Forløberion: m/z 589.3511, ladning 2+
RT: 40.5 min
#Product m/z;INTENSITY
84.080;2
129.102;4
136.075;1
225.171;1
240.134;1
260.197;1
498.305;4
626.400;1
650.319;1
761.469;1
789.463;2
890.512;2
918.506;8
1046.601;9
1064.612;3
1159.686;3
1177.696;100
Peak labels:
ion	m/z
immonium K-NH3	84.080
immonium Y	136.075
y2	260.197
b4	498.305
b5	626.400
a6	761.469
b6	789.463
a7	890.512
b7	918.506
b8	1046.601
precursor	1177.696
Candidates, best first: {"RIIDKYEKI": "99%"}
Modifications: none; Elemental formula: C54H92N14O15; Precursor mass error: +0.8 ppm; Stretches of unproven order: R1-D4

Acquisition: The origin of the sample is Homo sapiens. Sample conditions: run type: fraction series; strain: SK-N-MC expressing HLA-A*02:01; material: cells; health: Ewing sarcoma; treatment: untreated; extract: HLA class I peptides (bb7.2 immunoprecipitation); fraction: 6. The peptides were analyzed without enzymatic digestion. MS/MS acquired on Orbitrap Fusion.